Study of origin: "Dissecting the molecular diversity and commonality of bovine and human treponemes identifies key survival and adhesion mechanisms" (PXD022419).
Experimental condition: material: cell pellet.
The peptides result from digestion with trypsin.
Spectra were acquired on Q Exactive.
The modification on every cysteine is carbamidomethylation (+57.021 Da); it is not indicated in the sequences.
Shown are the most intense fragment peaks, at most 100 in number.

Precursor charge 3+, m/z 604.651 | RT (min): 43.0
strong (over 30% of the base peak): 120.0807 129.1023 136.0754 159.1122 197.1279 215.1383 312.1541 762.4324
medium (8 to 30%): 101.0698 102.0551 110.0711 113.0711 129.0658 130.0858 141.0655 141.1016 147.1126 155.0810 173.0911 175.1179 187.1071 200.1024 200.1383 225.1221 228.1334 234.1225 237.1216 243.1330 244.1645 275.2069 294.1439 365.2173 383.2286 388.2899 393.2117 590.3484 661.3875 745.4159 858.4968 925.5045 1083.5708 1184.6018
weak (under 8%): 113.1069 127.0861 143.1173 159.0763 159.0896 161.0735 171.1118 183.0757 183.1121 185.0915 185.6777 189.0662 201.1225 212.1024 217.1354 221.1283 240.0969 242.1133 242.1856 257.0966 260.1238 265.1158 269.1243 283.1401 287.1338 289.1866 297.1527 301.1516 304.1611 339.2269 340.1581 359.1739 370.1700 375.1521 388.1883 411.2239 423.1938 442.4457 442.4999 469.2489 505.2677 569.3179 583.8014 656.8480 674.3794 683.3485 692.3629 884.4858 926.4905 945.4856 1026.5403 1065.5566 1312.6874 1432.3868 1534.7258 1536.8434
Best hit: ELSVAGATGTYTASDLKK
Estimated probability: 99%
Elemental formula: C78H130N20O29
Explained intensity: 70%
Measured neutral mass: 1810.931 Da
Peak identities: 215.1383 (a2+), 136.0754 (immonium Y), 159.1122 (int(SV-CO)), 129.1023 (y1-H2O+), 762.4324 (y7+), 312.1541 (b3-H2O+), 147.1126 (y1+), 129.0658 (int(AG)), 661.3875 (y6+), 228.1334 (int(VAG)), 1083.5708 (y10+), 101.0698 (int(AG-CO)), 925.5045 (y8+), 187.1071 (int(SV)), 102.0551 (a1+), 225.1221 (b2-H2O+), 155.0810 (int(AT-H2O)), 1184.6018 (y11+), 275.2069 (y2+), 130.0858 (y1-NH3+), 173.0911 (int(AT)), 590.3484 (y5+), 243.1330 (b2+), 388.2899 (y3+), 141.0655 (int(TG-H2O)), 200.1024 (int(AGA)), 745.4159 (y7-NH3+), 237.1216 (int(TY-CO)), 1026.5403 (y9+), 159.0763 (int(TG)), 301.1516 (int(AGAT)), 375.1521 (int(TASD)), 201.1225 (int(LS)), 242.1856 (int(LK)), 683.3485 (y14-H2O++), 583.8014 (y11-H2O++), 1312.6874 (y13+), 183.1121 (int(LS-H2O)), 260.1238 (int(TGT)), 143.1173 (int(VA-CO)), 1065.5566 (y10-H2O+), 411.2239 (b4-H2O+), 656.8480 (y13++), 692.3629 (y14++), 287.1338 (int(GATG)), 505.2677 (y9-NH3++), 242.1133 (int(TGT-H2O)), 265.1158 (int(TY)), 171.1118 (int(VA))